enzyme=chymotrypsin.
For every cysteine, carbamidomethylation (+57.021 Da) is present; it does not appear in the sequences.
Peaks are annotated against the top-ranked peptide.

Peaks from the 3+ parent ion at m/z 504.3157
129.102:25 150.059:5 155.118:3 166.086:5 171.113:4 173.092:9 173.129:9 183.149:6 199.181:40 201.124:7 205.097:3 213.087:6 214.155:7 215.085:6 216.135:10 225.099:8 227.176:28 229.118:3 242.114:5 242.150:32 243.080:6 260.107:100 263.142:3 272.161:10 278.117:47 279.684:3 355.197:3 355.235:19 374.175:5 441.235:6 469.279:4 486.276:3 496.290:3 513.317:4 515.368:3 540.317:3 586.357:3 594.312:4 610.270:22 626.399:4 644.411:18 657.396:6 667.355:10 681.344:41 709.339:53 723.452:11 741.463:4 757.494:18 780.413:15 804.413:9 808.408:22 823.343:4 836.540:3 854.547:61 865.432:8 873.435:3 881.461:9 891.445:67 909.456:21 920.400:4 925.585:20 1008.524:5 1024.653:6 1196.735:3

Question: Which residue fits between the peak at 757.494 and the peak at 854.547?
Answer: That is a gap of 97.053, so it matches proline (P) (residue mass 97.053).

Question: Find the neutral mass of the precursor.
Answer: Neutral mass = 3 × (m/z − 1.00728) = 1509.925 Da.

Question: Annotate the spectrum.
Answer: y4 at 515.368 | y5 +E at 644.411 | y6 +I at 757.494 | y7 +P at 854.547 | y8 +A at 925.585 | y9 +V at 1024.653 | y11 +TA at 1196.735 | b6 at 586.357 | b7 +A at 657.396 | y5-H2O at 626.399 | y7-H2O at 836.540 | b5-H2O at 469.279

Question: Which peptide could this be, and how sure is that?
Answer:
* VSKTAVAPIERVKL, very strong, 99%

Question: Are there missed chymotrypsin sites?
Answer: No.

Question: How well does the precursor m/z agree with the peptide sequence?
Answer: Taking 504.3154 as the calculated m/z, the error equals +0.7 ppm.

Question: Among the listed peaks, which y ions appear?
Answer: y4, y5, y6, y7, y8, y9 and y11.